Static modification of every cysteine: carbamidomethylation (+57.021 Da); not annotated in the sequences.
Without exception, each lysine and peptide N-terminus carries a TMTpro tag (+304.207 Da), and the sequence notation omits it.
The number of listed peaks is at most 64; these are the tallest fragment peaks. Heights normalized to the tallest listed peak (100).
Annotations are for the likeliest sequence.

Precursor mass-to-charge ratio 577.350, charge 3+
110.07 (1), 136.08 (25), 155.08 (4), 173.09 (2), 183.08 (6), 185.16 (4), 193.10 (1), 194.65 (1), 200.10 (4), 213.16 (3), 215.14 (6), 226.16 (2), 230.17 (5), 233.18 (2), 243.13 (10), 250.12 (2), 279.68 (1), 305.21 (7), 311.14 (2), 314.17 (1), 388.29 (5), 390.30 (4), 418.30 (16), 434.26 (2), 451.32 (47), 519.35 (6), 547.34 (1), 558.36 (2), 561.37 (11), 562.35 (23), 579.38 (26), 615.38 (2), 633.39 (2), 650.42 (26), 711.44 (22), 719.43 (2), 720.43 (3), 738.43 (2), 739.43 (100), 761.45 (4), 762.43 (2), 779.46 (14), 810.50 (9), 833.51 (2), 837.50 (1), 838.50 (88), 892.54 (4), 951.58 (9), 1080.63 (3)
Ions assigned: [(136.08, "imm Y"), (185.16, "int. VI-CO"), (200.10, "int. AQ"), (213.16, "int. VI"), (215.14, "int. IE-CO"), (226.16, "y1^2+"), (243.13, "int. IE"), (305.21, "tag ion"), (314.17, "int. IEA"), (390.30, "a1"), (418.30, "b1"), (451.32, "y1"), (519.35, "b2"), (558.36, "b3-H2O"), (561.37, "y2-H2O"), (562.35, "y2-NH3"), (579.38, "y2"), (633.39, "y3-NH3"), (650.42, "y3"), (711.44, "a4"), (739.43, "b4"), (761.45, "y4-H2O"), (762.43, "y4-NH3"), (779.46, "y4"), (810.50, "a5"), (838.50, "b5"), (892.54, "y5"), (951.58, "b6"), (1080.63, "b7")]
Hits:
  ITGYVIEAQK 99%
Modifications: only the fixed ones | Chemical formula: C67[13C]14H134N14[15N]4O22 | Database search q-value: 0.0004 | Protein match: Titin (TTN, A0A9F5I8Y1) | Residues: 20290-20299 | Species: Python bivittatus | Observed mass: 1729.028 Da

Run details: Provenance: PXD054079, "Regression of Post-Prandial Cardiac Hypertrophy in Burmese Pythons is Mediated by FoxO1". Species of origin: Python bivittatus. Sample details: material: heart ventricle tissue; mixed: pooled feeding timepoints (TMT multiplex). Peptides were produced with trypsin as the protease. MS/MS acquired on Q Exactive HF-X. Multiply charged fragments may be listed at their singly charged m/z, since the data were charge-deconvoluted.